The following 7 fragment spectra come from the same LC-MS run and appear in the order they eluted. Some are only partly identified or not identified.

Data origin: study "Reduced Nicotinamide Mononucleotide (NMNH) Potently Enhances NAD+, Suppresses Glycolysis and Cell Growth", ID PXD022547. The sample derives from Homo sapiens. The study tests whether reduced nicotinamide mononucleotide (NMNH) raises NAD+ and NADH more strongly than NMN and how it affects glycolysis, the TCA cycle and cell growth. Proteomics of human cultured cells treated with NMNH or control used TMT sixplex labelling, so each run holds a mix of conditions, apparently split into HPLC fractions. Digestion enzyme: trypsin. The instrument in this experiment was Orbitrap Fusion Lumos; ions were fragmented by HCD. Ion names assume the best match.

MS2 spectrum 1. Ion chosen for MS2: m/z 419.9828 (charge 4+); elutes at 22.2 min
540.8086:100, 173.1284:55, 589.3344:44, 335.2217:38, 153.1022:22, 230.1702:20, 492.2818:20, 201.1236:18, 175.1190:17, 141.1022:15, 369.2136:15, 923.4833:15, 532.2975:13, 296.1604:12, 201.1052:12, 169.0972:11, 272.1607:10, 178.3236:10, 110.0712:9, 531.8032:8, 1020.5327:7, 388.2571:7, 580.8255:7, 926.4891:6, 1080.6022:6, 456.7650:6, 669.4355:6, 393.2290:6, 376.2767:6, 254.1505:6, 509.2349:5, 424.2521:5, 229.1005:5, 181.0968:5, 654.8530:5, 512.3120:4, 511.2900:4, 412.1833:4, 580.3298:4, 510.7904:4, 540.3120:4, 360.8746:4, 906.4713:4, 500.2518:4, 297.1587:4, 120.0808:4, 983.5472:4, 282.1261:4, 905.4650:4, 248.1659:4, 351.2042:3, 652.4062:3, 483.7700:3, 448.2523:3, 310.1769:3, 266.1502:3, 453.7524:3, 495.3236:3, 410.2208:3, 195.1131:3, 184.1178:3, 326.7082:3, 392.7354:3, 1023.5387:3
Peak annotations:
* 175.1190 = y1 +R
* 669.4355 = y3 +HK[TMT6plex]
* 335.2217 = y3^2+
* 392.7354 = y4^2+ +D
* 456.7650 = y5^2+ +Q
* 492.2818 = y6^2+ +A
* 1080.6022 = y7 +P
* 540.8086 = y7^2+
* 360.8746 = y7^3+
* 589.3344 = y8^2+ +P
* 393.2290 = y8^3+
* 654.8530 = y9^2+ +M
* 201.1236 = b2 +TV
* 272.1607 = b3 +A
* 369.2136 = b4 +P
* 500.2518 = b5 +M
* 652.4062 = y3-NH3
* 326.7082 = y3-NH3^2+
* 448.2523 = y5-NH3^2+
* 483.7700 = y6-NH3^2+
* 531.8032 = y7-H2O^2+
* 532.2975 = y7-NH3^2+
* 580.3298 = y8-H2O^2+
* 580.8255 = y8-NH3^2+
* 254.1505 = b3-H2O
* 351.2042 = b4-H2O
* 173.1284 = a2
* 141.1022 = AP-CO internal
* 169.0972 = AP internal
* 195.1131 = PP internal
* 201.1052 = PM-CO internal
* 229.1005 = PM internal
* 266.1502 = PPA internal
* 412.1833 = PAQD internal
* 495.3236 = HK[TMT6plex] internal
* 509.2349 = PPAQD internal
* 110.0712 = imm H
* 230.1702 = intact tag
Best hit: TVAPMPPAQDHK[TMT6plex]R (confidence 0.99)
Mods: a TMT 6/10/11-plex tag on K12
Chemical formula: C70[13C]4H122N21[15N]O20S
Bonds covered: 10 of 12
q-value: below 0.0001
Measured neutral mass: 1675.902 Da

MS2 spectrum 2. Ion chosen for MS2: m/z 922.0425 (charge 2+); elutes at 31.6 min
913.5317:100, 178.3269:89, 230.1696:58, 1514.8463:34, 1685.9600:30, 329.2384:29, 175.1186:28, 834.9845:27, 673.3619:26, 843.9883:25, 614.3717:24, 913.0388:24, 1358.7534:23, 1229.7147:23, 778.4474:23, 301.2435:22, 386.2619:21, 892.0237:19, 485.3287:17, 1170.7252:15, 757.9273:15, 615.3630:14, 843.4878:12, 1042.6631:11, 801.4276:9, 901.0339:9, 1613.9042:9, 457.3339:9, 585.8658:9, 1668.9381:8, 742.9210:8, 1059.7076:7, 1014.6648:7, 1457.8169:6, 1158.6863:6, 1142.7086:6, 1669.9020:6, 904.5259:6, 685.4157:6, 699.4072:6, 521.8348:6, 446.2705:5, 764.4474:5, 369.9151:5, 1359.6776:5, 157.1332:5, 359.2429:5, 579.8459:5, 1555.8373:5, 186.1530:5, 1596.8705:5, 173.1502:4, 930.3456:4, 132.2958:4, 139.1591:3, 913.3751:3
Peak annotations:
* 175.1186 = y1 +R
* 359.2429 = y3 +AI
* 446.2705 = y4 +S
* 673.3619 = y6 +P[Oxidation]N
* 801.4276 = y7 +Q
* 1158.6863 = y8 +K[TMT6plex]
* 579.8459 = y8^2+
* 1229.7147 = y9 +A
* 615.3630 = y9^2+
* 1358.7534 = y10 +E
* 1457.8169 = y11 +V
* 1514.8463 = y12 +G
* 757.9273 = y12^2+
* 329.2384 = b1 +[TMT6plex]-V
* 386.2619 = b2 +G
* 485.3287 = b3 +V
* 614.3717 = b4 +E
* 685.4157 = b5 +A
* 1042.6631 = b6 +K[TMT6plex]
* 521.8348 = b6^2+
* 1170.7252 = b7 +Q
* 585.8658 = b7^2+
* 699.4072 = b9^2+ +P[Oxidation]N
* 742.9210 = b10^2+ +S
* 778.4474 = b11^2+ +A
* 1668.9381 = b12 +I
* 834.9845 = b12^2+
* 301.2435 = a1
* 457.3339 = a3
* 1014.6648 = a6
* 913.0388 = parent-H2O^2+
* 913.5317 = parent-NH3^2+
* 230.1696 = intact tag
Best hit: [TMT6plex]-VGVEAK[TMT6plex]QP[Oxidation]NSAIR (confidence 0.75)
Measured neutral mass: 1842.070 Da

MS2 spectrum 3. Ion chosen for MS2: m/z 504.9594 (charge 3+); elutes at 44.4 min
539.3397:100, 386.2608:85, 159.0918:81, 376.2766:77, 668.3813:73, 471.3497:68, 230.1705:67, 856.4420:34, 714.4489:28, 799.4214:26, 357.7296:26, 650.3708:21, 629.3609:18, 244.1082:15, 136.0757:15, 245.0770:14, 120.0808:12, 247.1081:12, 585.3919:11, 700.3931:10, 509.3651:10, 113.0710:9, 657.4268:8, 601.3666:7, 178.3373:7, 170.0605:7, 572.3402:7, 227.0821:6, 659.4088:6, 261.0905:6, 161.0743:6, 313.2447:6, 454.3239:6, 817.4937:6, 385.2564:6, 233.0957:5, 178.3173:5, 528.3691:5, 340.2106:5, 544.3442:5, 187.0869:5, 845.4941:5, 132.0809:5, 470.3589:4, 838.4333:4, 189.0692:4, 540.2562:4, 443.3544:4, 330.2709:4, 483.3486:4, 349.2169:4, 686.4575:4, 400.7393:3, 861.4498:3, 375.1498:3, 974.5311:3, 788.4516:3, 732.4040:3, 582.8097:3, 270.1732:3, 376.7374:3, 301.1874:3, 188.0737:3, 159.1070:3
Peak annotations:
* 376.2766 = y1 +K[TMT6plex]
* 539.3397 = y2 +Y
* 270.1732 = y2^2+
* 668.3813 = y3 +E
* 799.4214 = y4 +M
* 856.4420 = y5 +G
* 700.3931 = y7^2+ +K[TMT6plex]W
* 471.3497 = b2 +LK[TMT6plex]
* 657.4268 = b3 +W
* 714.4489 = b4 +G
* 357.7296 = b4^2+
* 845.4941 = b5 +M
* 974.5311 = b6 +E
* 650.3708 = y3-H2O
* 838.4333 = y5-H2O
* 454.3239 = b2-NH3
* 349.2169 = b4-NH3^2+
* 443.3544 = a2
* 686.4575 = a4
* 817.4937 = a5
* 161.0743 = GM-CO internal
* 189.0692 = GM internal
* 233.0957 = ME-CO internal
* 244.1082 = WG internal
* 261.0905 = ME internal
* 375.1498 = WGM internal
* 544.3442 = K[TMT6plex]W internal
* 601.3666 = K[TMT6plex]WG internal
* 732.4040 = K[TMT6plex]WGM internal
* 136.0757 = imm Y
* 159.0918 = imm W
* 230.1705 = intact tag
Best hit: LK[TMT6plex]WGMEYK[TMT6plex] (confidence 0.99)
Mods: a TMT 6/10/11-plex tag on K2 and a TMT 6/10/11-plex tag on K8
Chemical formula: C66[13C]8H115N13[15N]2O16S
Bonds covered: 7 of 7
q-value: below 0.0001
Measured neutral mass: 1511.856 Da

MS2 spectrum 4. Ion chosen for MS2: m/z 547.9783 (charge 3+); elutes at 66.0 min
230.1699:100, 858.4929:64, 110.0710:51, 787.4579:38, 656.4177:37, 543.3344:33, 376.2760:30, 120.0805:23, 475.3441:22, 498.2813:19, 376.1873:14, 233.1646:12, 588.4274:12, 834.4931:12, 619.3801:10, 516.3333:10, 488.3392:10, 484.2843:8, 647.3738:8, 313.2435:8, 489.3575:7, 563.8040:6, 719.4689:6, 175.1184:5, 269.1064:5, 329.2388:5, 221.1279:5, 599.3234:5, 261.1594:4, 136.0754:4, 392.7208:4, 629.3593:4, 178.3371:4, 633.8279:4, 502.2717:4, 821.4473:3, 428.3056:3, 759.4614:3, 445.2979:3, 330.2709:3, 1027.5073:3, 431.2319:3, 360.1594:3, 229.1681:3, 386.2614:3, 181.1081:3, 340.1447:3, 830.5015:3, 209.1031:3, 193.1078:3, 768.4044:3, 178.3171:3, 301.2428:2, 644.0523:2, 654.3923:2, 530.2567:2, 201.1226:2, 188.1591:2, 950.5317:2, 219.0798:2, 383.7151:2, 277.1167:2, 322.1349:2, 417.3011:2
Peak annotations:
* 376.2760 = y1 +K[TMT6plex]
* 445.2979 = y2 +S[Dehydrated]
* 516.3333 = y3 +A
* 647.3738 = y4 +M
* 392.7208 = y5^2+ +H
* 329.2388 = b1 +[TMT6plex]-V
* 428.3056 = b2 +V
* 543.3344 = b3 +D
* 656.4177 = b4 +L
* 787.4579 = b5 +M
* 858.4929 = b6 +A
* 498.2813 = b7^2+ +H
* 563.8040 = b8^2+ +M
* 599.3234 = b9^2+ +A
* 633.8279 = b10^2+ +S[Dehydrated]
* 629.3593 = y4-H2O
* 383.7151 = y5-H2O^2+
* 301.2428 = a1
* 759.4614 = a5
* 830.5015 = a6
* 181.1081 = AH-CO internal
* 209.1031 = AH internal
* 269.1064 = HM internal
* 340.1447 = MAH internal
* 360.1594 = DLM internal
* 110.0710 = imm H
* 230.1699 = intact tag
Best hit: [TMT6plex]-VVDLMAHMAS[Dehydrated]K[TMT6plex] (confidence 0.90)
Mods: a TMT 6/10/11-plex tag on the N-terminus, dehydration on S10 and a TMT 6/10/11-plex tag on K11
Chemical formula: C67[13C]8H126N16[15N]2O18S2
Bonds covered: 10 of 10
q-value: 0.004
Measured neutral mass: 1640.913 Da

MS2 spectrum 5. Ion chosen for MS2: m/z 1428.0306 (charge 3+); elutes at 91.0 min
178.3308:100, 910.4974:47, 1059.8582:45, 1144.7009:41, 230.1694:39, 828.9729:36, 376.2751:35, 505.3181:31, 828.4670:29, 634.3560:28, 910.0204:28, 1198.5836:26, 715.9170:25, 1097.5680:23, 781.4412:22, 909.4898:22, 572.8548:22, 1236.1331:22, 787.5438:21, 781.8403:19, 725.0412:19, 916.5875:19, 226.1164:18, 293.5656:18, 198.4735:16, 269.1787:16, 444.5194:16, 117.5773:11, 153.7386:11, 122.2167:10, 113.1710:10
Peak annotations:
* 376.2751 = y1 +K[TMT6plex]
* 505.3181 = y2 +E
* 634.3560 = y3 +E
* 781.4412 = y4 +F
* 909.4898 = y5 +Q
* 787.5438 = b3 +[TMT6plex]-SLK[TMT6plex]
* 916.5875 = b4 +E
* 1144.7009 = b6 +LD
* 572.8548 = b6^2+
* 715.9170 = b9^2+ +QGT
* 828.4670 = b11^2+ +PQ
* 230.1694 = intact tag
* 828.9729 = b11^2+ isotope
* 910.4974 = y5 isotope
Best hit: [TMT6plex]-SLK[TMT6plex]ELDQGTPQYMENMEQVFEQC[Carbamidomethyl]QQFEEK[TMT6plex] at M+1 (confidence 0.85)
Mods: a TMT 6/10/11-plex tag on the N-terminus, a TMT 6/10/11-plex tag on K3, carbamidomethylation on C23 and a TMT 6/10/11-plex tag on K29
Chemical formula: C177[13C]12H293N42[15N]3O61S3
Bonds covered: 10 of 28
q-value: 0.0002
Measured neutral mass: 4281.070 Da (M+1 peak)

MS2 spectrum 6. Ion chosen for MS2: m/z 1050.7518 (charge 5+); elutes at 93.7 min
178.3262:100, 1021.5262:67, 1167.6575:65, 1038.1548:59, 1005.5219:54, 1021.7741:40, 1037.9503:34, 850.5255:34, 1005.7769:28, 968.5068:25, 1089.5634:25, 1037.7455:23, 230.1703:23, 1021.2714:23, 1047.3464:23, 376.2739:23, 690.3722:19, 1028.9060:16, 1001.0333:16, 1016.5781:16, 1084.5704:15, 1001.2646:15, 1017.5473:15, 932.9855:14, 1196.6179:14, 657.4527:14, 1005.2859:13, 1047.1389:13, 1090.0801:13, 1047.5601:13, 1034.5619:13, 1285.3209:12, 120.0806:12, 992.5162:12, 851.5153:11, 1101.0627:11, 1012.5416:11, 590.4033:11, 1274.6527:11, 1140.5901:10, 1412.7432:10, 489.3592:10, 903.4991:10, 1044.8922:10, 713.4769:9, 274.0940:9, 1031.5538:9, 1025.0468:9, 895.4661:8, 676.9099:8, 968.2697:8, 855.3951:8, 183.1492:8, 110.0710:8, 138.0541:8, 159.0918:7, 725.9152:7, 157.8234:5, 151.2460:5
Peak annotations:
* 376.2739 = y1 +K[TMT6plex]
* 489.3592 = y2 +L
* 590.4033 = y3 +T
* 850.5255 = y5 +PY
* 1167.6575 = y8 +GPY
* 690.3722 = y10^2+ +PN[Deamidated]
* 903.4991 = b7
* 1089.5634 = b8 +W
* 932.9855 = b13^2+
* 968.5068 = b14^2+ +A
* 1025.0468 = b15^2+ +L
* 1196.6179 = b18^2+ +ETL
* 1084.5704 = b25^3+
* 1412.7432 = b32^3+
* 1037.7455 = parent-CH4SO^5+
* 1047.1389 = parent-NH3^5+
* 110.0710 = imm H
* 120.0806 = imm F
* 159.0918 = imm W
* 230.1703 = intact tag
* 1037.9503 = parent-CH4SO^5+ isotope
* 1038.1548 = parent-CH4SO^5+ 2nd isotope
* 1047.3464 = parent-NH3^5+ isotope
Best hit: [TMT6plex]-SSSGLLEWESK[TMT6plex]SDALETLGFLNHYQM[Oxidation]K[TMT6plex]NPN[Deamidated]GPYPYTLK[TMT6plex] at M+1 (confidence 0.85)
Mods: a TMT 6/10/11-plex tag on the N-terminus, a TMT 6/10/11-plex tag on K11, oxidation on M26, a TMT 6/10/11-plex tag on K27, deamidation on N30 and a TMT 6/10/11-plex tag on K38
Chemical formula: C227[13C]16H371N51[15N]4O71S
Bonds covered: 14 of 37
Measured neutral mass: 5248.723 Da (M+1 peak)

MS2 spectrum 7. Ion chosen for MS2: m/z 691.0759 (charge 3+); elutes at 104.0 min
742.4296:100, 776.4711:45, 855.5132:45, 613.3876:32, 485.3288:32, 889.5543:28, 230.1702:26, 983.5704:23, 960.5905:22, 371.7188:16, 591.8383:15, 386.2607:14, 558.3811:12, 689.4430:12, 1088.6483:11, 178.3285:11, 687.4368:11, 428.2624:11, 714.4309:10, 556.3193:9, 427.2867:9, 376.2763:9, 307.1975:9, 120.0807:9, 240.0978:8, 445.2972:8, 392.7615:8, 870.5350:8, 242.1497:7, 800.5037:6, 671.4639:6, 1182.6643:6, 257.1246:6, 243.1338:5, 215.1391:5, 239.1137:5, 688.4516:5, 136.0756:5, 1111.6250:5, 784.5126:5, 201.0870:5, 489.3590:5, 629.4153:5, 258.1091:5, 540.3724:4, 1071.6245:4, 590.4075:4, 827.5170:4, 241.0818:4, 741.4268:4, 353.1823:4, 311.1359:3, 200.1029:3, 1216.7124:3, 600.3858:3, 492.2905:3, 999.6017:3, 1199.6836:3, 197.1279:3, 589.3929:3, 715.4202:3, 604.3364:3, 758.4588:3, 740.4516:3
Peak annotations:
* 689.4430 = y4
* 776.4711 = y5 +S
* 889.5543 = y6 +I
* 960.5905 = y7 +A
* 1088.6483 = y8 +Q
* 1216.7124 = y9 +Q
* 386.2607 = b2 +[TMT6plex]-GV
* 485.3288 = b3 +V
* 613.3876 = b4 +Q
* 742.4296 = b5 +E
* 855.5132 = b6 +L
* 983.5704 = b7 +Q
* 1111.6250 = b8 +Q
* 1182.6643 = b9 +A
* 870.5350 = b12^2+ +ISK[TMT6plex]
* 201.0870 = y2-H2O
* 758.4588 = y5-H2O
* 1071.6245 = y8-NH3
* 1199.6836 = y9-NH3
* 714.4309 = a5
* 827.5170 = a6
* 200.1029 = QA internal
* 215.1391 = EL-CO internal
* 240.0978 = QE-H2O internal
* 242.1497 = LQ internal
* 243.1338 = EL internal
* 257.1246 = QQ internal
* 258.1091 = QE internal
* 427.2867 = SK[TMT6plex]-H2O internal
* 445.2972 = SK[TMT6plex] internal
* 540.3724 = ISK[TMT6plex]-H2O internal
* 558.3811 = ISK[TMT6plex] internal
* 629.4153 = AISK[TMT6plex] internal
* 671.4639 = ISK[TMT6plex]L internal
* 230.1702 = intact tag
Best hit: [TMT6plex]-GVVQELQQAISK[TMT6plex]LEA (confidence 0.99)
Mods: a TMT 6/10/11-plex tag on the N-terminus and a TMT 6/10/11-plex tag on K12
Chemical formula: C86[13C]8H161N21[15N]2O28
Bonds covered: 11 of 14
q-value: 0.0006
Measured neutral mass: 2070.206 Da
Peptide ends: one end was not made by the enzyme